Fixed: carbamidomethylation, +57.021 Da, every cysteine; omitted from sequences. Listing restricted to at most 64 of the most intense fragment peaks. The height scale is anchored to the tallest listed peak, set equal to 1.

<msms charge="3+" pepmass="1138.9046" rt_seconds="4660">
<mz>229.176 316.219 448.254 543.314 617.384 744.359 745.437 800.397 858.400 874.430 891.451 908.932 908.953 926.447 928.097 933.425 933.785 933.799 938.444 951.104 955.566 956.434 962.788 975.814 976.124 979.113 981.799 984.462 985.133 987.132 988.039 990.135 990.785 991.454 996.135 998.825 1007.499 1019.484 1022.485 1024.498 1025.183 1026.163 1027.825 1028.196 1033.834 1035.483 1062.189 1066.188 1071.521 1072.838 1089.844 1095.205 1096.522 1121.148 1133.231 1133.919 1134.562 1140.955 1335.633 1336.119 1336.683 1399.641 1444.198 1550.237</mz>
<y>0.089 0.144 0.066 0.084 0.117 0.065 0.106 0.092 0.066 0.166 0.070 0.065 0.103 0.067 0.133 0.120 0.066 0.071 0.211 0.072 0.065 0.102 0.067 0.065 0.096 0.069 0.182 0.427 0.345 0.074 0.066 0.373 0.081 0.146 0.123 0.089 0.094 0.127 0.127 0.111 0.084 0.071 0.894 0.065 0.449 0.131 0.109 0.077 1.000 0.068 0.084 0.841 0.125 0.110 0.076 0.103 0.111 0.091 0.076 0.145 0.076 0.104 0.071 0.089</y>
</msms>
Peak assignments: [(316.219, "y3"), (617.384, "y6"), (745.437, "y7"), (448.254, "b4"), (800.397, "b14++"), (938.444, "b16++"), (1335.633, "b23++"), (1399.641, "b24++"), (1550.237, "b27++"), (1133.231, "parent-NH3+++")]
Candidate: YGVKPHDIFEANDLFENTNHTQVQSTLLAL
ID confidence: toss-up, 60%
Runners-up: none
Precursor neutral mass: 3413.692 Da

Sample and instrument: The origin of the sample is Homo sapiens. Sample details: material: esophagogastric junction tissue. Protein cleavage by trypsin. Mass spectrometer used: autoflex.